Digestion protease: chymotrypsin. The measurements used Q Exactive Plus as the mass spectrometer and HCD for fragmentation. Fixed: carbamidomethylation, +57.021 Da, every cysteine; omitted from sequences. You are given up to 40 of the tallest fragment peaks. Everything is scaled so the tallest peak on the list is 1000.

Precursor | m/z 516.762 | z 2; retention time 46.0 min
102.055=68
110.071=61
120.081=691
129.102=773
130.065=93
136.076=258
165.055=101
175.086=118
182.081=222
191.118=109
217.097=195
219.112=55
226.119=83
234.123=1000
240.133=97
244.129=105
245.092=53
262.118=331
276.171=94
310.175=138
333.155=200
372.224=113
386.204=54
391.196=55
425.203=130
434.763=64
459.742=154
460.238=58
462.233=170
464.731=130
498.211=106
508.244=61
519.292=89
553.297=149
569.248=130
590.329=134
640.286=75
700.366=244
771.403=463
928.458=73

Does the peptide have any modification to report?
No, nothing to report.

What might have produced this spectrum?
NFAFKDKY
Chance of being right: 99%
Other possibilities: nothing close

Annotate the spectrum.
{"y1": 182.081, "y2": 310.175, "y3": 425.203, "y4": 553.297, "y5": 700.366, "y6": 771.403, "y6++": 386.204, "y7++": 459.742, "b2": 262.118, "b3": 333.155, "b2-NH3": 245.092, "a2": 234.123, "precursor-NH3++": 508.244, "int FA-CO": 191.118, "int FA": 219.112, "int KD": 244.129, "int FK": 276.171, "int KDK": 372.224, "int FKD": 391.196, "int AFKD": 462.233, "int FKDK": 519.292, "Imm-F": 120.081, "Imm-Y": 136.076}

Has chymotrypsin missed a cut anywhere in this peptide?
The missed-cleavage count is 2, with no cut after F2 and F4.

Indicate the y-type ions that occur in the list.
y1, y2, y3, y4, y5, y6 and y7.

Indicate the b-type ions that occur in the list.
b2 and b3.